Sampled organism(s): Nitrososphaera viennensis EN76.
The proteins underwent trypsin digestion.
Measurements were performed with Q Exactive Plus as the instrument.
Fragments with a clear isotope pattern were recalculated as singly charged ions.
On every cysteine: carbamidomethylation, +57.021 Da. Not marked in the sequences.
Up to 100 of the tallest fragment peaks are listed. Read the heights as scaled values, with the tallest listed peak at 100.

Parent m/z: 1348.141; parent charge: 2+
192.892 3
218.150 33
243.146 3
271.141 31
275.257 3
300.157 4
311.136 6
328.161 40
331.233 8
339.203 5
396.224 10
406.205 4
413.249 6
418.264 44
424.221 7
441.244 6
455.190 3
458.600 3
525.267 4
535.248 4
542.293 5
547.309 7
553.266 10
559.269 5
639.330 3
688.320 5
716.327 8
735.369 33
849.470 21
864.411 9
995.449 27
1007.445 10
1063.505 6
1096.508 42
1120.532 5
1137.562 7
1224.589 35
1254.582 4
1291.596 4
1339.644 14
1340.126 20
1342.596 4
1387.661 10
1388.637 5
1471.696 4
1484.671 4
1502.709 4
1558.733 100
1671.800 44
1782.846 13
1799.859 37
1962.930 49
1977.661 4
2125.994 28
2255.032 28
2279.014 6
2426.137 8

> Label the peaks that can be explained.
218.150 = y2 | 243.146 = a3 | 271.141 = b3 | 300.157 = internal GIE | 311.136 = b4-17 | 328.161 = b4 | 331.233 = y3 | 413.249 = a5 | 418.264 = y4 | 424.221 = b5-17 | 441.244 = b5 | 455.190 = internal YYQ | 547.309 = y5 | 553.266 = b6-17 | 716.327 = b7-17 | 735.369 = y7 | 864.411 = y8 | 995.449 = y9 | 1007.445 = b9-17 | 1063.505 = y18^2 | 1096.508 = y10 | 1120.532 = b10-17 | 1137.562 = b10 | 1224.589 = y11 | 1291.596 = b12-17 | 1339.644 = prec-17^2 | 1387.661 = y12 | 1471.696 = b13 | 1484.671 = y13-17 | 1558.733 = y14 | 1671.800 = y15 | 1782.846 = y16-17 | 1799.859 = y16 | 1962.930 = y17 | 2125.994 = y18 | 2255.032 = y19

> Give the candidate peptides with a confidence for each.
- NGVGIEYYQLGNYKTMEGMESIAK - 0.99